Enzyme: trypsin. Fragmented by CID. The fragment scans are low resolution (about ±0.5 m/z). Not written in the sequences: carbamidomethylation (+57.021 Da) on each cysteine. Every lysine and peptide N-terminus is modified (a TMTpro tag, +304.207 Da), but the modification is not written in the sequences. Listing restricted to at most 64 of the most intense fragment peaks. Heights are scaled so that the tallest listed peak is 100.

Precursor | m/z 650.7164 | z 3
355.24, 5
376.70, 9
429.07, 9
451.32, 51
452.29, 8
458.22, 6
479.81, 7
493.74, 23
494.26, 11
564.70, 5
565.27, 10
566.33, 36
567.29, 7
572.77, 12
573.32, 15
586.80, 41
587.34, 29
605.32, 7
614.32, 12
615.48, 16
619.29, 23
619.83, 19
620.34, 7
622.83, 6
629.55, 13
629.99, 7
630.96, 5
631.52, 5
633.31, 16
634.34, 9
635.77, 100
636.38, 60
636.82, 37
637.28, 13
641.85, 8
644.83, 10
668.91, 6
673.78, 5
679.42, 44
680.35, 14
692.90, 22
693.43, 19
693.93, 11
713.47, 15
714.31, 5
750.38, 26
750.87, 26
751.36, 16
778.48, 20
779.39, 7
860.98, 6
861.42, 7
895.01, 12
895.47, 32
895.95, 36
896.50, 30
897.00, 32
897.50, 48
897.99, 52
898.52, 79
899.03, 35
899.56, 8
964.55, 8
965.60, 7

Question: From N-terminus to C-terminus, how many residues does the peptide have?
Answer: Length: 11 residues.

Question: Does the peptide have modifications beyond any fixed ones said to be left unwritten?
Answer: Yes, the peptide bears oxidation on M1.

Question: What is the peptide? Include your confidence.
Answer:
#1 M(ox)LVQTHLQDLK (fairly high)

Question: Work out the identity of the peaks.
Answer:
y1 451.32
y3 679.42
y9^2 693.43
b2 565.27
b7^2 572.77
b10^2 750.87
a3 or b8^2 636.38
parent-H2O^3 644.83
y3 isotope 680.35

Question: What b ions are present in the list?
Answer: b2, b7 and b10.

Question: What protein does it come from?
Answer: Septin-1 (SEPTIN1, Q8WYJ6), residues 273 to 283.